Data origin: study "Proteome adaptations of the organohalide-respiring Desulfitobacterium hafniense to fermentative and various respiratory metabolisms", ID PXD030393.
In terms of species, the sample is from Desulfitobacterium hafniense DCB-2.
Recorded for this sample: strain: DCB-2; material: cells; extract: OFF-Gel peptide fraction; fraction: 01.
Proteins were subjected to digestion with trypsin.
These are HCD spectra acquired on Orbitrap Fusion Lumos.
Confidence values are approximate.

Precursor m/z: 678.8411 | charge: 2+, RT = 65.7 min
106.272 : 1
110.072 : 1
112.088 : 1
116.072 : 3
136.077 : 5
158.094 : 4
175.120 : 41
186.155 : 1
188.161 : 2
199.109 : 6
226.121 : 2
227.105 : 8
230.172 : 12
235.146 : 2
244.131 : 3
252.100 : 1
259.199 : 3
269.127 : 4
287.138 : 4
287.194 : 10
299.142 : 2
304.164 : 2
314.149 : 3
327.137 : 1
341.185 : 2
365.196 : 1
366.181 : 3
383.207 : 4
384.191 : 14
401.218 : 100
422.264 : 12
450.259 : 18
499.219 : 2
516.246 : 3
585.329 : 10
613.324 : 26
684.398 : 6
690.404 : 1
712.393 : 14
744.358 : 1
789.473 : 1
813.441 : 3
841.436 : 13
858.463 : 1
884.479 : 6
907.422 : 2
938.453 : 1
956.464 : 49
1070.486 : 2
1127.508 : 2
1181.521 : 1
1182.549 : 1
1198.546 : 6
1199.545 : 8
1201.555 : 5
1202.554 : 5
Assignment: (+229.16)-GYYVEDPER (99%)
Theoretical neutral mass: 1355.6560 Da
Precursor mass error: +8.6 ppm
Bonds covered: 8 of 8
Source protein: Glucose-1-phosphate thymidylyltransferase (Dhaf_4472, B8FWH6)
Protein's organism: Desulfitobacterium hafniense
Measured neutral mass: 1355.668 Da
Peptide ends: one end was not made by the enzyme
Ion assignments:
401.22 → y3
956.46 → b6
175.12 → y1
613.32 → b3
450.26 → b2
384.19 → y3-NH3
712.39 → b4
841.44 → b5
422.26 → a2
230.17 → intact tag
585.33 → a3
287.19 → b1
227.11 → PE internal
199.11 → PE-CO internal
684.40 → a4
136.08 → Y immonium
383.21 → y3-H2O
158.09 → y1-NH3
287.14 → y2-NH3
813.44 → a5
259.20 → a1
516.25 → y4
907.42 → y7
304.16 → y2
499.22 → y4-NH3
1070.49 → y8
299.14 → YY-CO internal
744.36 → y6
327.14 → YY internal
112.09 → R-NH3 immonium
938.45 → b6-H2O